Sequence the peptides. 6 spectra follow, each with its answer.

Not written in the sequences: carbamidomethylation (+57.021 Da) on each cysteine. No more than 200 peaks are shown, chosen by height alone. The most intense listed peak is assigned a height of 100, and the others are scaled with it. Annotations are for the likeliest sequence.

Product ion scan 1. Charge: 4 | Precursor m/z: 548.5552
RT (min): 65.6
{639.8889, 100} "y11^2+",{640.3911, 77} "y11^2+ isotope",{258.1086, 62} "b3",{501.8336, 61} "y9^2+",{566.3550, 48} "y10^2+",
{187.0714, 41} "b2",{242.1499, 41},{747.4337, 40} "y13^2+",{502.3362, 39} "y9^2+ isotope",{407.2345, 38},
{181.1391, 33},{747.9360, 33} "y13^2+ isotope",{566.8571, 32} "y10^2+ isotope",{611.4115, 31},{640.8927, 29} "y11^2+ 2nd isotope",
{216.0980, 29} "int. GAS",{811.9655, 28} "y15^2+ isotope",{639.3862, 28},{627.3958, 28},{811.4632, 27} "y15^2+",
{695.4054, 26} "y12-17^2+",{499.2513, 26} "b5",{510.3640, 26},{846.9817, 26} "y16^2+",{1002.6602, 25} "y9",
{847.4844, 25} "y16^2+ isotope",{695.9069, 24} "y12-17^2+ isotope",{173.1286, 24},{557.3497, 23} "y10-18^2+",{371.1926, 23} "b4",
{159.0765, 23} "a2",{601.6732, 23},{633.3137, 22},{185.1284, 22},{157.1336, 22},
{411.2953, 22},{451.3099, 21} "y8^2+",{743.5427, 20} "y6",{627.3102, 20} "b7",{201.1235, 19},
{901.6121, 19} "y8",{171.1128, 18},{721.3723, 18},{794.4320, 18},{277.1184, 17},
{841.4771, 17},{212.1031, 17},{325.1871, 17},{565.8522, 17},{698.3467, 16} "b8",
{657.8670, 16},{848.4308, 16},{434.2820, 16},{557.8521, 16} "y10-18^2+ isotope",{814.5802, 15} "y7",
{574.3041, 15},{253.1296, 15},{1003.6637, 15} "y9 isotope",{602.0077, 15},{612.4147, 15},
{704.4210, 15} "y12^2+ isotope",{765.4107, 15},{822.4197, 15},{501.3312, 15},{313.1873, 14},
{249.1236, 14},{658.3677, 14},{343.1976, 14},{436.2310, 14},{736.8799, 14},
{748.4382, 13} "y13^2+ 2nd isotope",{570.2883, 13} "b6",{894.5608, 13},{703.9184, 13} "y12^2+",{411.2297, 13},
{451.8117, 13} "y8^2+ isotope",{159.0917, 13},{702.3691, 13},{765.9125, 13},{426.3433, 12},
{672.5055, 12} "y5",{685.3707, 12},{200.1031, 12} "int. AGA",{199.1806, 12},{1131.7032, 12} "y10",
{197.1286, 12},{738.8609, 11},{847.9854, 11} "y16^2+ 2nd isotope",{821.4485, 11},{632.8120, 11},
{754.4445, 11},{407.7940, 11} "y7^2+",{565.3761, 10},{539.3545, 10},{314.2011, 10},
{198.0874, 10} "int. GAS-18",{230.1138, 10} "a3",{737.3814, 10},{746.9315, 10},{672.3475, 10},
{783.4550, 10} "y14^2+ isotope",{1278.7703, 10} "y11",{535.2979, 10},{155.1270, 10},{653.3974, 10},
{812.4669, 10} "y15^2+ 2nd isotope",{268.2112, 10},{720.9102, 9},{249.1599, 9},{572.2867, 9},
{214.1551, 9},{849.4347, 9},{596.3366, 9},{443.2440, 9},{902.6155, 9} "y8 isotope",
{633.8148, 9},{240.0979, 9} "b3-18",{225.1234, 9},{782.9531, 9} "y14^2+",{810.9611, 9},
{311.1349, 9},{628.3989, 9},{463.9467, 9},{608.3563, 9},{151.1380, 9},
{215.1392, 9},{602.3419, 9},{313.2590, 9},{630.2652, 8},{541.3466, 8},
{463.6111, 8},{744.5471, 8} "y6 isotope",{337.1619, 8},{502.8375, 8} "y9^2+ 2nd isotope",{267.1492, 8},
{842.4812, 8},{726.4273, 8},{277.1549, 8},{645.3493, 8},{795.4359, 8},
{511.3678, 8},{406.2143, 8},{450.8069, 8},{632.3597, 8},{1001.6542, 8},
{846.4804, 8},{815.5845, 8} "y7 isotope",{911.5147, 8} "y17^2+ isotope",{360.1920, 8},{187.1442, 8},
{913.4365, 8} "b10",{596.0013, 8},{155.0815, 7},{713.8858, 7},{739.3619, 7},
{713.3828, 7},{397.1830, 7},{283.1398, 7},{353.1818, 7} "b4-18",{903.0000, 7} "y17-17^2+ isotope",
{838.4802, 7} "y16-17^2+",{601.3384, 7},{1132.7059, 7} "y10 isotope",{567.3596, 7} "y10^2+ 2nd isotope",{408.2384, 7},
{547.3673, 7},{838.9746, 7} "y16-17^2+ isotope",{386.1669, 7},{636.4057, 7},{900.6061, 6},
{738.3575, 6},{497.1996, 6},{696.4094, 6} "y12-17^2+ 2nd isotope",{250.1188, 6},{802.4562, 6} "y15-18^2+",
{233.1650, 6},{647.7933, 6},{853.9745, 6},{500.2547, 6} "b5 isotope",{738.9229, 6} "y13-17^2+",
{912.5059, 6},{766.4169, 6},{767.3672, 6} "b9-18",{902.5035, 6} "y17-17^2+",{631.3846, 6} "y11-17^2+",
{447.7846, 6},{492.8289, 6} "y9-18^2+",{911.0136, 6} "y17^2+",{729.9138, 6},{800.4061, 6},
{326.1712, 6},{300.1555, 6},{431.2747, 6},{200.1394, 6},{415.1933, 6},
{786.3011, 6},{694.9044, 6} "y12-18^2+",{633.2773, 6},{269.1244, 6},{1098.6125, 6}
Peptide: ADALQAGASQFETSAAKLKRK [fairly high]
Monoisotopic mass: 2190.1757 Da
Residues whose order the peaks leave open: A1-D2, K17-K21

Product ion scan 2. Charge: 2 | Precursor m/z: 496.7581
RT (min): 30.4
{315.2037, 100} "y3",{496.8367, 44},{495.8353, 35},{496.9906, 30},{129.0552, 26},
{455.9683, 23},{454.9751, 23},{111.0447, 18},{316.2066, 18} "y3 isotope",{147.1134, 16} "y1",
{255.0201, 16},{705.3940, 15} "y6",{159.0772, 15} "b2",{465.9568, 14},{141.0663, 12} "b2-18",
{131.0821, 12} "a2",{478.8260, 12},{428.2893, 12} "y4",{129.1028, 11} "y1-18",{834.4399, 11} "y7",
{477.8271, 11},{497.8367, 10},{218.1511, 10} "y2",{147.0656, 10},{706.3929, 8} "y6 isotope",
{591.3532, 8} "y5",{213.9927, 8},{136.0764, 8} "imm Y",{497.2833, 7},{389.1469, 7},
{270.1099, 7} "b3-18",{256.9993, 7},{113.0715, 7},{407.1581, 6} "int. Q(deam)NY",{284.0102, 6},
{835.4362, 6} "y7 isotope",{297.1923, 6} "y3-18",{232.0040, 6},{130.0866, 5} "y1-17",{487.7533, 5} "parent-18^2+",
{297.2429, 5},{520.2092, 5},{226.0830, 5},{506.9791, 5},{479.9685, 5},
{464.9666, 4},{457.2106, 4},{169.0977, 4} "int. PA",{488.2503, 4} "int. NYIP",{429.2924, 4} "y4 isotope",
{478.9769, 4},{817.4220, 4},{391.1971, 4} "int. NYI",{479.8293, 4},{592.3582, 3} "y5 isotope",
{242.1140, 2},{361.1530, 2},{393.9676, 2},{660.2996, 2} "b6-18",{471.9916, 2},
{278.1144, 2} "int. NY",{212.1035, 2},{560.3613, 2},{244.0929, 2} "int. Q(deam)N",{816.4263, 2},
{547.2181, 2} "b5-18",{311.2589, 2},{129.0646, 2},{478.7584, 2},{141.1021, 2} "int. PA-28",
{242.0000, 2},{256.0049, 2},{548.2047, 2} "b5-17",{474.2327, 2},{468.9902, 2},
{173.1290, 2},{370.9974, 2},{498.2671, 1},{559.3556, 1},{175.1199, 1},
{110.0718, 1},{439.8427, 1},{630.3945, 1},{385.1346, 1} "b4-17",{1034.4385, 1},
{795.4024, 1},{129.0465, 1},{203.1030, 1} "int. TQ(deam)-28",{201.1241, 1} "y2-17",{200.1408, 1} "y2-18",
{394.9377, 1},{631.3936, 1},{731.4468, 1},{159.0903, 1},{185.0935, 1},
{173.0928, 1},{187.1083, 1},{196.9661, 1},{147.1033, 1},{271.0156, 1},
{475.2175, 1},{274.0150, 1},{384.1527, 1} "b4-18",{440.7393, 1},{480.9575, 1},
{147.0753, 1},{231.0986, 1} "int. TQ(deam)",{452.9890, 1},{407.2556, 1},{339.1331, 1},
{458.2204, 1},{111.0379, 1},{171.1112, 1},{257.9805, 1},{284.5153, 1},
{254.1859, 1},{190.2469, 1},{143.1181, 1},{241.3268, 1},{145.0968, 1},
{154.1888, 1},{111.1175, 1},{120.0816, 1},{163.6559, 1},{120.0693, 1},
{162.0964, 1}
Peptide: GTQ(deam)NYIPAK [high]
Monoisotopic mass: 991.4975 Da
Protein match: Single-strand DNA endonuclease ASTE1 (ASTE1, Q2TB18)
Residues whose order the peaks leave open: G1-T2

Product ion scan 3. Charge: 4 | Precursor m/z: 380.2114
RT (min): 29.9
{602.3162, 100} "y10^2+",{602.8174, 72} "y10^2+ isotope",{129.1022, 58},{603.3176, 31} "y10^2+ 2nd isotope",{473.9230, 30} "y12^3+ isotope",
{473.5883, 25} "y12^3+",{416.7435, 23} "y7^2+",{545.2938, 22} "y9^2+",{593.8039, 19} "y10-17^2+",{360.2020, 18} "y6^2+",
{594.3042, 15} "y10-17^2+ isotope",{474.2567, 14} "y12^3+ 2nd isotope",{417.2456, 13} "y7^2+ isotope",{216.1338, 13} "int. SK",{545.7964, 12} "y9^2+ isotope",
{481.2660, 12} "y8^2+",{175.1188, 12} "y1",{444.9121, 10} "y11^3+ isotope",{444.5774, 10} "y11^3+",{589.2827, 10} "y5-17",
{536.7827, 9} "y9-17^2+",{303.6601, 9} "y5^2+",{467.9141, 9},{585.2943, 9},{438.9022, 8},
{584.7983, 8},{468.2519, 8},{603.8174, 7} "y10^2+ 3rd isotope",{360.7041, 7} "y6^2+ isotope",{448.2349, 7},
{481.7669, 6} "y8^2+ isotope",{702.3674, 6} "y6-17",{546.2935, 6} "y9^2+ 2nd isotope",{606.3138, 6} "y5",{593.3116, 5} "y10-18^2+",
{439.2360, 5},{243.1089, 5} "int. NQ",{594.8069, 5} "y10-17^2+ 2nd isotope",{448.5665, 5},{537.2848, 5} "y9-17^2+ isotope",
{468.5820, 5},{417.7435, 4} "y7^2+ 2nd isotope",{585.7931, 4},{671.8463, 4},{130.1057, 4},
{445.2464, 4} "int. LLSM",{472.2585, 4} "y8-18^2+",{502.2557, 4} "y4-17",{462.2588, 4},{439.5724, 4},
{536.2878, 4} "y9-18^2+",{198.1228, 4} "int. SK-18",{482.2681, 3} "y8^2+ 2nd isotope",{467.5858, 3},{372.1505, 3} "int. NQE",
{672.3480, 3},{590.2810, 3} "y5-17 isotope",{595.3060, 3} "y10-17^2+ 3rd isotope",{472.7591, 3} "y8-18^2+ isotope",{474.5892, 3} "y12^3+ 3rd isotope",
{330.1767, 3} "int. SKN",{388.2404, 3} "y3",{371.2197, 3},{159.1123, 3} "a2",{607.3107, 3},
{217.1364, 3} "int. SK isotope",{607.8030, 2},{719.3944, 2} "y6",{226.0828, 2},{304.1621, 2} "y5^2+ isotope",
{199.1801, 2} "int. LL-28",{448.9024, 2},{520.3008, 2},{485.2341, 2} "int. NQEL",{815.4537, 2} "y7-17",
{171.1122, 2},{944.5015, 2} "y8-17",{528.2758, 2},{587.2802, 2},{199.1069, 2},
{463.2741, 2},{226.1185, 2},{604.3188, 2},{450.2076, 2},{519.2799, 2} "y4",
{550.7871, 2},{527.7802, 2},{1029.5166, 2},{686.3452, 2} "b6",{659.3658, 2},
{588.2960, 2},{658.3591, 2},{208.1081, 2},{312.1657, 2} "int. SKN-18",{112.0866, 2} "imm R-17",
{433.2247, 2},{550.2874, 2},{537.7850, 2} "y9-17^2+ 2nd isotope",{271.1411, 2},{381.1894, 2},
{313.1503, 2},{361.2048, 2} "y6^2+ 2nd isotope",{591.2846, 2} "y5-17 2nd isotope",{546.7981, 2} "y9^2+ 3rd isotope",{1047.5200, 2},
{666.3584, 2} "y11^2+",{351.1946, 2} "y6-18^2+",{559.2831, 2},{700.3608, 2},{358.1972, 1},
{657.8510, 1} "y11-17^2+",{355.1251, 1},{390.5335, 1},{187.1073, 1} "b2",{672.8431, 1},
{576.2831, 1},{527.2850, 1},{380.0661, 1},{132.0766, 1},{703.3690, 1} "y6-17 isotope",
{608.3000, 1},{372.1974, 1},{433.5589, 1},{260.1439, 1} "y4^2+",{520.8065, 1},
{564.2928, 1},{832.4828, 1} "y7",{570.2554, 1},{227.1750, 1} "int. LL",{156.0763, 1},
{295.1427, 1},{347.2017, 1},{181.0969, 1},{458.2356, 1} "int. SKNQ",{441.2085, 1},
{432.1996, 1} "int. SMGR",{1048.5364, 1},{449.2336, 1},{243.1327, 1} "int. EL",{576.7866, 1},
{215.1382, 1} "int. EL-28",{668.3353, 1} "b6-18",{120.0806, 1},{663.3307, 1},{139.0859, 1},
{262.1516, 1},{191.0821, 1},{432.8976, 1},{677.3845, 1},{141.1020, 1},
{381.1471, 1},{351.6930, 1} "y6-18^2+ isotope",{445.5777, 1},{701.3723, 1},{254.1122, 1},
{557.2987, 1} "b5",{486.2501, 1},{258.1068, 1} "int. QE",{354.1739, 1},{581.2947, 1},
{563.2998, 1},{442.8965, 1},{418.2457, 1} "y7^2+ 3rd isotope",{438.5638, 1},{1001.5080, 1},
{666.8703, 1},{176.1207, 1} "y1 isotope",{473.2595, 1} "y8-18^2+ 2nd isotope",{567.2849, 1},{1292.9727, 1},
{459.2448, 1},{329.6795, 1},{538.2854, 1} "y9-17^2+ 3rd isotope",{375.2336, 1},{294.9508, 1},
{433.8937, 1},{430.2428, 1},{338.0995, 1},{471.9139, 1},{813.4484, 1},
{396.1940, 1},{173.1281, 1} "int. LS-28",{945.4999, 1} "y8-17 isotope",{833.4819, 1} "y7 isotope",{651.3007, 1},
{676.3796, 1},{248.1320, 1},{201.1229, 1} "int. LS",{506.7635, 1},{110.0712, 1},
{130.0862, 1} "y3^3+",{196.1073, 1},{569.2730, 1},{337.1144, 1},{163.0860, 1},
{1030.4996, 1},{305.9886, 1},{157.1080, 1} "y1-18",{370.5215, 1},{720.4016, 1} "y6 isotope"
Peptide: VSKNQELLSMGRR [high]
Monoisotopic mass: 1516.8144 Da
Protein match: Nephrocystin-3 (NPHP3, Q7Z494)
Residues whose order the peaks leave open: G11-R12

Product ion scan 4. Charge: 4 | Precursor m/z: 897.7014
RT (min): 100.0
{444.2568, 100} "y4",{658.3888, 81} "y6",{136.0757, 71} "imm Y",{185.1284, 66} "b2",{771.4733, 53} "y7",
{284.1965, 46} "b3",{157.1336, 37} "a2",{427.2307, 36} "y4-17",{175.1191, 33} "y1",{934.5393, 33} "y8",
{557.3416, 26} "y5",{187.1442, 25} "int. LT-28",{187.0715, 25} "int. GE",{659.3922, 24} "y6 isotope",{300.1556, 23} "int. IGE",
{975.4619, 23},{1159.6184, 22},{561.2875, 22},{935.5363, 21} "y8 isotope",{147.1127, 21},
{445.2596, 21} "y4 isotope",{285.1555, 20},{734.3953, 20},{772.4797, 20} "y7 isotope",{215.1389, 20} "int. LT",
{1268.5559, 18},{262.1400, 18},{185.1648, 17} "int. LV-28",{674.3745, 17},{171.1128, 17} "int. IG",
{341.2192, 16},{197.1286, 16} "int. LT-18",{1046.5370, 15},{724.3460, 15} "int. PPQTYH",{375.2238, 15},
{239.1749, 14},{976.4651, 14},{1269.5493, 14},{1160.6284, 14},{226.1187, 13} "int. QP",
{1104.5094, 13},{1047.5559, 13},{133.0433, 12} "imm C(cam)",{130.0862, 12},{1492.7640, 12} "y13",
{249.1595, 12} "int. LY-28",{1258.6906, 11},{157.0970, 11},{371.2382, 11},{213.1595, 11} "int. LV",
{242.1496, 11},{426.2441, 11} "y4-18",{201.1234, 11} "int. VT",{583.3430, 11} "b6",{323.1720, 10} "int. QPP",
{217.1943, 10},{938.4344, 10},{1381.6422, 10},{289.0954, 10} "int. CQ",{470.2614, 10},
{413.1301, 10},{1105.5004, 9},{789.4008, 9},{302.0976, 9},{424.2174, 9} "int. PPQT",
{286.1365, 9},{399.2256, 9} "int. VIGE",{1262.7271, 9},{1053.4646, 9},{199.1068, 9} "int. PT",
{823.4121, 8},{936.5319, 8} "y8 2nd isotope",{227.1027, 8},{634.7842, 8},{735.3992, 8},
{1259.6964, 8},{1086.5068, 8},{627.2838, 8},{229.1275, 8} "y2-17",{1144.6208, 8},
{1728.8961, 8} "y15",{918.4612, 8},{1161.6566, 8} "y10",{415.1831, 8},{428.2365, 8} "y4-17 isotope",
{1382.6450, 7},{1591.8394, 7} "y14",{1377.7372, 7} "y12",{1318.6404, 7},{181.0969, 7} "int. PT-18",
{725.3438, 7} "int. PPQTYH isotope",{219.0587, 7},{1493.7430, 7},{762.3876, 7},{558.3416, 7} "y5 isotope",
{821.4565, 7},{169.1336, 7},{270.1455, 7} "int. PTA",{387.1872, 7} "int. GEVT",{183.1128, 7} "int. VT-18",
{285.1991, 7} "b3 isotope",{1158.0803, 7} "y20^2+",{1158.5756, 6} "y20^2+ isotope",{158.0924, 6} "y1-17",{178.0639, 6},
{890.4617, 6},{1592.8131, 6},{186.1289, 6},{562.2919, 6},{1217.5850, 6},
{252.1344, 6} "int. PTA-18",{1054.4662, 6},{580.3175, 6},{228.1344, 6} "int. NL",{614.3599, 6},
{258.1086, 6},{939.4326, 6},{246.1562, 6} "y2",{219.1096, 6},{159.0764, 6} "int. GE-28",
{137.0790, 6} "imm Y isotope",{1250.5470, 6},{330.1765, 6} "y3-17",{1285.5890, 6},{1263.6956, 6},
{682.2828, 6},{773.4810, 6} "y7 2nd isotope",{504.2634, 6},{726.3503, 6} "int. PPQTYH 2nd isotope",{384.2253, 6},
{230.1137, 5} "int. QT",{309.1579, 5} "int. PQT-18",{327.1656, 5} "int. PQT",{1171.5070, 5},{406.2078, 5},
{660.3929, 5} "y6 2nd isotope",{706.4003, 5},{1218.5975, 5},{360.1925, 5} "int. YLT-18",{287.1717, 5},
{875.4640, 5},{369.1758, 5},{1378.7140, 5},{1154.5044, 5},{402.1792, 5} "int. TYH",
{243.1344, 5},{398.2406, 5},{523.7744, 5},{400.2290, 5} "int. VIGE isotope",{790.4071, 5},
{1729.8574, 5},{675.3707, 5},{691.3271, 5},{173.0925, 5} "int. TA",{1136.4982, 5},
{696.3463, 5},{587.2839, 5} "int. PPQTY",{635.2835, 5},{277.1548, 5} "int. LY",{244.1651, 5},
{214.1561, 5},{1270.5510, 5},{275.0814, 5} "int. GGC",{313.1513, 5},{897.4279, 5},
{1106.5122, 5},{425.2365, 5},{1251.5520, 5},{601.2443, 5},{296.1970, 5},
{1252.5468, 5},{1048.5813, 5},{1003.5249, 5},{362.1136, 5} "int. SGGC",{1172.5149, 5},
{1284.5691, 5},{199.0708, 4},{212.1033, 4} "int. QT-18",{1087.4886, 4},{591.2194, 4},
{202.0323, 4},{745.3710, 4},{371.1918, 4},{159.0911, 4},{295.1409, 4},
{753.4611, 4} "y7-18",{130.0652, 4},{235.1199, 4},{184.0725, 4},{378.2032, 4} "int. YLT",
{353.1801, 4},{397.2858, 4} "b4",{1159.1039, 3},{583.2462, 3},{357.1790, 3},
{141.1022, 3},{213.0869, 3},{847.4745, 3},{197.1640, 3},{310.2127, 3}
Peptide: ALVIGEVTSGGCQPPQTYHVDDTNLYLTIPTAR as its M+1 isotope [fairly high]
Monoisotopic mass: 3585.7773 Da
Protein match: Retinol-binding protein 3 (RBP3, P10745)
Residues whose order the peaks leave open: A1-L2, G5-E6, V7-Q13, P14-Y18, D22-T23, N24-L25, P30-T31

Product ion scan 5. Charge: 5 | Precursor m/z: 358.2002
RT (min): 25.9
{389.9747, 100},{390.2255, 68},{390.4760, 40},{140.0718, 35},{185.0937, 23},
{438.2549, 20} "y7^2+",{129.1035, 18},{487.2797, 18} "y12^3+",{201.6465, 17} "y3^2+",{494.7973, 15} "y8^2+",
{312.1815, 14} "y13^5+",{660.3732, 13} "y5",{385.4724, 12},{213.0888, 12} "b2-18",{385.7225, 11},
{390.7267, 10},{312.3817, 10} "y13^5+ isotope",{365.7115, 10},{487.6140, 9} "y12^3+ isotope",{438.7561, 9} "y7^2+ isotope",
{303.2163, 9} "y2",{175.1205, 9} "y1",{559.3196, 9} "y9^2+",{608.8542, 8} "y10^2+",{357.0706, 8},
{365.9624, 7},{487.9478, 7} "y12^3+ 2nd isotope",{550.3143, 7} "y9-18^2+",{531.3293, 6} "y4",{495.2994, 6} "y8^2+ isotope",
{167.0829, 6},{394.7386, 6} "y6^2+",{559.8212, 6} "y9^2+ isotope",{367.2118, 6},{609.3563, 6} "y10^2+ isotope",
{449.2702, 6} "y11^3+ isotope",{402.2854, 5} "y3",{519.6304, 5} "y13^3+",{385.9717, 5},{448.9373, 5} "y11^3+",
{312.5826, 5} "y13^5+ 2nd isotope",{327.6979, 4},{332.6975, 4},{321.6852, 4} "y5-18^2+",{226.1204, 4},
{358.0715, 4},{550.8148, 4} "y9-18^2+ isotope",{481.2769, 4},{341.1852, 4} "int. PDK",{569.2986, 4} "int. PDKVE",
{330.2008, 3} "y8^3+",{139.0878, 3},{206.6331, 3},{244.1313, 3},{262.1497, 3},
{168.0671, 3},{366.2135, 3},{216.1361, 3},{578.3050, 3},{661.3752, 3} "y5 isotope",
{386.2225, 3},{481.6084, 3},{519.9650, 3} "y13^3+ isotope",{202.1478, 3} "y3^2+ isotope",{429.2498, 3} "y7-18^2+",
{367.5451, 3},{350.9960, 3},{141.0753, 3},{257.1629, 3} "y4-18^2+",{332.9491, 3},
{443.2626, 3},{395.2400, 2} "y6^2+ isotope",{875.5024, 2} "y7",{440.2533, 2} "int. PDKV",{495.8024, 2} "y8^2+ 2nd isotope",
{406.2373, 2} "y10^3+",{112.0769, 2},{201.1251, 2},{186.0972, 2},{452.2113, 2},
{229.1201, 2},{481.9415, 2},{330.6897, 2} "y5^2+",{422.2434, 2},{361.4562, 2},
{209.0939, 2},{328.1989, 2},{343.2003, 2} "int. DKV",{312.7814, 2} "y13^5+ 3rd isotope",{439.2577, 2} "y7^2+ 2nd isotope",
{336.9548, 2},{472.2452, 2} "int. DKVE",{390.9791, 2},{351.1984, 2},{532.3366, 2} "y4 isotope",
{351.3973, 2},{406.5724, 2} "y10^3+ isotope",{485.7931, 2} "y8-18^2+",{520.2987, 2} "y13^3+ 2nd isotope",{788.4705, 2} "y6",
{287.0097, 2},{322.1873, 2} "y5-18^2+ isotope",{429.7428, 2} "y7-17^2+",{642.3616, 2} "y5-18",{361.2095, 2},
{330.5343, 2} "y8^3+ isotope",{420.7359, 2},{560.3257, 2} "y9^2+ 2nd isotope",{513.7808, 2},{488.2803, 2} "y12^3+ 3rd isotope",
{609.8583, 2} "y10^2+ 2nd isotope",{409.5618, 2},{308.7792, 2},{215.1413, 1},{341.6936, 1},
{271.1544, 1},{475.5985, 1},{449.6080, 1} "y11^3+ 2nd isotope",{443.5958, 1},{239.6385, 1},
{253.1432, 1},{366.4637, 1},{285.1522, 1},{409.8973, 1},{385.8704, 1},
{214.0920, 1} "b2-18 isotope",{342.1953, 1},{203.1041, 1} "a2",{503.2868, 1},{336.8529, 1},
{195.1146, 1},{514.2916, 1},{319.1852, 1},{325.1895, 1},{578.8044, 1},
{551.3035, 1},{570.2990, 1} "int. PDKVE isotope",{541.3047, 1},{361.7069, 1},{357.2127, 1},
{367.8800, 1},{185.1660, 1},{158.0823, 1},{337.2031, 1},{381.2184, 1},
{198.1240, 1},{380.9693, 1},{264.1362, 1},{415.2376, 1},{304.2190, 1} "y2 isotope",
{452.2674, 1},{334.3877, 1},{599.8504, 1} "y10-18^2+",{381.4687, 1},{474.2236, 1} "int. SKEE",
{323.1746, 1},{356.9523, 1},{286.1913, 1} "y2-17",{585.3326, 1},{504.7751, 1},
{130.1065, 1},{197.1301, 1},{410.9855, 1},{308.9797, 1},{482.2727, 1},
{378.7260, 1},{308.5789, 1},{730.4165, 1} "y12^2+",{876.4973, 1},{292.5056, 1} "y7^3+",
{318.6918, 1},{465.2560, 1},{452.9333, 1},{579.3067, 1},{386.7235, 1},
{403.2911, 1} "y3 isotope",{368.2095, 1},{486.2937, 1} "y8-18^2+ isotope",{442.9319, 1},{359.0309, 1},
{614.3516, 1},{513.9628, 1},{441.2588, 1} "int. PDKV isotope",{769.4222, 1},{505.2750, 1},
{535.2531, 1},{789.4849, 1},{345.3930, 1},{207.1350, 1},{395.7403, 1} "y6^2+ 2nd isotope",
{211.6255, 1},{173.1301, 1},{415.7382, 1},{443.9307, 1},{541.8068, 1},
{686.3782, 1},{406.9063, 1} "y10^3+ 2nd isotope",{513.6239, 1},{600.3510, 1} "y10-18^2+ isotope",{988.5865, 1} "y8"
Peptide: ETPDKVELSKEEVKR [high]
Monoisotopic mass: 1785.9472 Da
Protein match: Periodic tryptophan protein 1 homolog (PWP1, Q13610)
Residues whose order the peaks leave open: E1-T2

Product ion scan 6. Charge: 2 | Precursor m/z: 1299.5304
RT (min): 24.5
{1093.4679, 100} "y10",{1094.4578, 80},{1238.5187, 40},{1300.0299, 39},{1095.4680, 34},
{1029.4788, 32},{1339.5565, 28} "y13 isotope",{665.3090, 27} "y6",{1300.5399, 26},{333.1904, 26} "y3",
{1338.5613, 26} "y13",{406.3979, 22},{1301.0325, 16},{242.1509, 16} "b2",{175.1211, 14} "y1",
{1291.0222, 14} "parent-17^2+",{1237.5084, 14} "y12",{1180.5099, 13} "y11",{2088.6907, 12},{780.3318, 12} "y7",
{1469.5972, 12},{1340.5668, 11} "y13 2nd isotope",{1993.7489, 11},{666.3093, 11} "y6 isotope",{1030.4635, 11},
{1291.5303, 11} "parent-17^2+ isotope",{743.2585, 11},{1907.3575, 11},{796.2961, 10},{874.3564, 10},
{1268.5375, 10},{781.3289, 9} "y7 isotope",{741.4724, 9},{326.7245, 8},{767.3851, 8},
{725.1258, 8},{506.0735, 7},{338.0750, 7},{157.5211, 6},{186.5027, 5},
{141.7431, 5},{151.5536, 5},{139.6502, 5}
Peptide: LQEEGGGSDEEETGSPSEDGM(ox)QSAR [fairly high]
Monoisotopic mass: 2597.0307 Da
Protein match: Periodic tryptophan protein 1 homolog (PWP1, Q13610)
Residues whose order the peaks leave open: L1-Q2, E3-E12, P16-E18, G20-Q22, S23-A24

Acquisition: The sample is from Homo sapiens. The sample was digested using trypsin. The method of fragmentation was HCD.